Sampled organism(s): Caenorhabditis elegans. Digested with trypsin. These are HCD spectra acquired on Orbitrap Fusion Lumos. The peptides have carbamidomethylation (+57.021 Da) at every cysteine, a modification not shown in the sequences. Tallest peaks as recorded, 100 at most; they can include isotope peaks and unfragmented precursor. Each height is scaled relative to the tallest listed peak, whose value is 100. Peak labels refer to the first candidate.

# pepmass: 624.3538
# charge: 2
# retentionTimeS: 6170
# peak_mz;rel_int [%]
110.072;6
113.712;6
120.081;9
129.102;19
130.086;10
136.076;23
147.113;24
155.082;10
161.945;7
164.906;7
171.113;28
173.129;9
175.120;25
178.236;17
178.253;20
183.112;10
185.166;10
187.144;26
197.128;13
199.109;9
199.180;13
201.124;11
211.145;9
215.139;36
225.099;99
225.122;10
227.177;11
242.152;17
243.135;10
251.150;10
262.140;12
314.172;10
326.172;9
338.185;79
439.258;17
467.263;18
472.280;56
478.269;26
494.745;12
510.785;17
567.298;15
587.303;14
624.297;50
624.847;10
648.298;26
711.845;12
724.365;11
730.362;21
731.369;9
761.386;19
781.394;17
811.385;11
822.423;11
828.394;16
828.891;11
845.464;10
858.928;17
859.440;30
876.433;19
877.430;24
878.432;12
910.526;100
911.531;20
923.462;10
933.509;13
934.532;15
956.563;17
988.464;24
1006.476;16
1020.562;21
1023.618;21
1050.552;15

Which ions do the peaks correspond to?
ion	m/z
y1	147.113
y2	262.140
y4	472.280
y5	587.303
y8	910.526
y9	1023.618
b2	225.099
b3	338.185
y1-H2O	129.102
y1-NH3	130.086
int(IDP)	326.172
int(PLID)	439.258
imm(H)	110.072
y8 isotope	911.531

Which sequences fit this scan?
  SHLPLIDPLDK (confident, 99%)

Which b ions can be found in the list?
b2 and b3.

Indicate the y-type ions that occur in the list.
y1, y2, y4, y5, y8 and y9.

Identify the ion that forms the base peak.
The peak at m/z 910.526 is the ion y8, which here means the last 8 residues (PLIDPLDK), charge 1+.